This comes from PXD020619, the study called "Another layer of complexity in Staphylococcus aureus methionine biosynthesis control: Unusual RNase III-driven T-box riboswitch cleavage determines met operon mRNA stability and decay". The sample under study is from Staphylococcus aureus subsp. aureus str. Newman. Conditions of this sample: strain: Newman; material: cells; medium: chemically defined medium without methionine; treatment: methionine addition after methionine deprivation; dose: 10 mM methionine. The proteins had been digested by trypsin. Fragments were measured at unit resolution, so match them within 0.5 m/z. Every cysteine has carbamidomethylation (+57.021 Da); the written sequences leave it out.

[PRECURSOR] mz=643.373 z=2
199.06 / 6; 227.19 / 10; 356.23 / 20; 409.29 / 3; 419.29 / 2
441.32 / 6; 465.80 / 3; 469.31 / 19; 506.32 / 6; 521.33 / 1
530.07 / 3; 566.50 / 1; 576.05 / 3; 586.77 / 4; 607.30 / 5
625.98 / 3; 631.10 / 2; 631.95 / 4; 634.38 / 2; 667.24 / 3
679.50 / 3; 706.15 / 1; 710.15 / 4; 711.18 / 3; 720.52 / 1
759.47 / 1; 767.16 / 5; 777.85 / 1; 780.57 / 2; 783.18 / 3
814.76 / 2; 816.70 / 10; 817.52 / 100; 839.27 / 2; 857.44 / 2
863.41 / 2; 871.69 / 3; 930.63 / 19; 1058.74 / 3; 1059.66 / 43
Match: IIELPITSSFR(+10.01)
Reliability: confident, 99%
Modified residues: a heavy SILAC label on R11
Molecular formula: C53[13C]6H98N10[15N]4O17
Calculated monoisotopic mass: 1284.7317 Da
Share of listed intensity explained: 77%
Order taken from the database: S9-R11
What each peak is:
227.19 → b2
356.23 → b3
409.29 → y7++
419.29 → y3
441.32 → a4
465.80 → y8++
469.31 → b4
506.32 → y4
566.50 → b5
607.30 → y5
634.38 → precursor-H2O++
679.50 → b6
780.57 → b7
817.52 → y7
930.63 → y8
1059.66 → y9